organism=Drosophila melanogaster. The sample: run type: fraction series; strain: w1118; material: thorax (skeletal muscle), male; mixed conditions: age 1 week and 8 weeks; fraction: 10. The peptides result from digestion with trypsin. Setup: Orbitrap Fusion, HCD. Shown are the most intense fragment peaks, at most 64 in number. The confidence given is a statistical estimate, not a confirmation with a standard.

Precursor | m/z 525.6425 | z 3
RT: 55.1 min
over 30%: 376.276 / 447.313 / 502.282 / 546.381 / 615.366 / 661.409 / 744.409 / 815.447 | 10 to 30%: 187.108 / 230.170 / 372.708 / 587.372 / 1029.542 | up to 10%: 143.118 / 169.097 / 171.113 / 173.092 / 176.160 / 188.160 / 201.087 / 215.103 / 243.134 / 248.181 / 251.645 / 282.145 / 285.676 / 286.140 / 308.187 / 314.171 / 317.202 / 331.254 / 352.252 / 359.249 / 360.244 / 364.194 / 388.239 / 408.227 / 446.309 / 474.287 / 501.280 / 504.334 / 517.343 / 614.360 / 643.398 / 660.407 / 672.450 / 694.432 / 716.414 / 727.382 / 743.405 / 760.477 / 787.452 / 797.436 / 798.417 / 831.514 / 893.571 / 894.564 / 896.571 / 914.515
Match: [TMT6plex]-SANIEAVDVAK[TMT6plex] (confidence 0.99)
Mods: a TMT 6/10/11-plex tag on the N-terminus and a TMT 6/10/11-plex tag on K11 | Molecular formula: C63[13C]8H121N15[15N]2O22 | Monoisotopic mass: 1573.9081 Da | Precursor error: -1.6 ppm | Matched intensity: 90% | Cleavages seen: 10 of 10 | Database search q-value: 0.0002 | Species: Drosophila melanogaster | Neutral mass: 1573.906 Da
Fragment matches:
* 143.118 = int(AV-CO)
* 171.113 = int(AV)
* 173.092 = int(EA-CO)
* 187.108 = int(VD-CO)
* 201.087 = int(EA)
* 215.103 = int(VD)
* 230.170 = intact tag
* 243.134 = int(IE)
* 286.140 = int(AVD)
* 314.171 = int(IEA)
* 317.202 = b1
* 359.249 = y1-NH3
* 360.244 = a2
* 376.276 = y1
* 388.239 = b2
* 447.313 = y2
* 474.287 = a3
* 502.282 = b3
* 546.381 = y3
* 587.372 = a4
* 615.366 = b4
* 643.398 = y4-H2O
* 661.409 = y4
* 716.414 = a5
* 727.382 = b5-NH3
* 744.409 = b5
* 760.477 = y5
* 787.452 = a6
* 797.436 = b6-H2O
* 798.417 = b6-NH3
* 815.447 = b6
* 831.514 = y6
* 914.515 = b7
* 1029.542 = b8